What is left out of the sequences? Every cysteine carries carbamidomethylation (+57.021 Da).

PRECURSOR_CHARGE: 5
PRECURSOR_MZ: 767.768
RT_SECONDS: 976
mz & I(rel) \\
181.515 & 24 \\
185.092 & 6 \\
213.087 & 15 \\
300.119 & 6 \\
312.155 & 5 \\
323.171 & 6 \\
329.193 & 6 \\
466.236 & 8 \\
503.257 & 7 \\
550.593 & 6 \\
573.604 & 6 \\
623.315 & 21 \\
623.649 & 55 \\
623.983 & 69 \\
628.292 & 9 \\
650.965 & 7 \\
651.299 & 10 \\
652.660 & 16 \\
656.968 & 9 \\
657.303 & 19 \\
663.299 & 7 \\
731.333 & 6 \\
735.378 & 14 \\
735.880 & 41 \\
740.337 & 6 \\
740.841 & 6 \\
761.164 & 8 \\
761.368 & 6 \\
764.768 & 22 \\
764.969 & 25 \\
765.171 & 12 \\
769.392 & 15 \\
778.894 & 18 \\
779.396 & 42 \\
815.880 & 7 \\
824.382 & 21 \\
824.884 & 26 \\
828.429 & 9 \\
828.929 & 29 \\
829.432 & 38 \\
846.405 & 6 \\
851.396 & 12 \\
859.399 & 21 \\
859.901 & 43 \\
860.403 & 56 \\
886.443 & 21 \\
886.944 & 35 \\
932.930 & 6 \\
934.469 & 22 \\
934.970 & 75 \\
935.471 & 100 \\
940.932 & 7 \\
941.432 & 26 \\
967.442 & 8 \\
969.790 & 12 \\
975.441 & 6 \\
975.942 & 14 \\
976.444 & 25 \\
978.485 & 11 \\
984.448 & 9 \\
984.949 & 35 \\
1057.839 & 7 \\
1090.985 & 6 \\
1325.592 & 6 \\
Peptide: EQAAHEYLGTHSPGPAAYSPDVSPTRPSPPAYSSPGR (prob. 0.90)
Modifications: none; Chemical formula: C168H248N48O56; Intensity explained: 23%; Source protein: Uncharacterized protein (CHLRE_12g555378v5, A0A2K3D742); Measured neutral mass: 3833.804 Da; Stretches of unproven order: E1-A17, P20-D21, P24-S28, P29-Y32, P35-R37
Peak identities: 329.193: y3; 466.236: y9++; 503.257: y5; 623.315: y18+++; 735.378: y14++; 778.894: y15++; 828.429: y16++; 859.399: b17++; 859.901: b17++ iso1; 860.403: b17++ iso2; 934.469: y18++; 940.932: b18++; 975.441: b19-H2O++; 975.942: b19-NH3++; 976.444: b19-NH3++ iso1; 984.448: b19++

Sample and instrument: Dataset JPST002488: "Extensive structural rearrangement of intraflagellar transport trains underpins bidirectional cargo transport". The sample was obtained from Chlamydomonas reinhardtii. Deciliated cilia cross-linked in situ with 1 mM DSSO, acetone precipitated, reduced, alkylated, digested with trypsin/LysC, C18 desalted, fractionated by Superdex 30 size exclusion chromatography; Orbitrap Eclipse LC-MS with FAIMS at several compensation voltages. Recorded for this sample: strain: CC-4422 (dhc1b-3, mt+); genotype: dhc1b-3 temperature-sensitive dynein-2 heavy chain mutant; material: cilia; treatment: 34 °C for 10 hours, in situ DSSO cross-linking; medium: Tris-acetate-phosphate (TAP); extract: DSSO cross-linked peptides, size exclusion chromatography fraction; fraction: SEC B2. The enzyme used for digestion was trypsin. Acquired on Orbitrap Eclipse.